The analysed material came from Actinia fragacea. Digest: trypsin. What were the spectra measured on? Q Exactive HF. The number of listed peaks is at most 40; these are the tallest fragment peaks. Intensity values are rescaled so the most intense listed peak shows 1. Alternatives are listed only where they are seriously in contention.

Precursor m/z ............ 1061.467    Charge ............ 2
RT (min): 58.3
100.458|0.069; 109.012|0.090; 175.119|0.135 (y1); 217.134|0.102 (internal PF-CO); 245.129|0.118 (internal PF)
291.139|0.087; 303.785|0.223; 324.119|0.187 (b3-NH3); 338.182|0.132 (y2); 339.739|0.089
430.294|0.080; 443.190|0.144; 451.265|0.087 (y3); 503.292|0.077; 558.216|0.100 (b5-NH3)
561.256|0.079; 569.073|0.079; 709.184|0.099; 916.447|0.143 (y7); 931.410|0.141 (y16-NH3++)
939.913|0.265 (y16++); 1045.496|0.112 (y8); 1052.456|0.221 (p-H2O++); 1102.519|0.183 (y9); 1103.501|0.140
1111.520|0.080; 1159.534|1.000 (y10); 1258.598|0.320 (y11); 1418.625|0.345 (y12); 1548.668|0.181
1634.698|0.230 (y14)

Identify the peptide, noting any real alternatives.
#1 QDPFSEC[+57.0215]VGGESTNYIYR | high, 99%

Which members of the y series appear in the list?
y1, y2, y3, y7, y8, y9, y10, y11, y12, y14 and y16.

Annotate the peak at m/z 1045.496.
m/z 1045.496 is labelled y8, which refers to the last 8 residues (ESTNYIYR), charge 1+.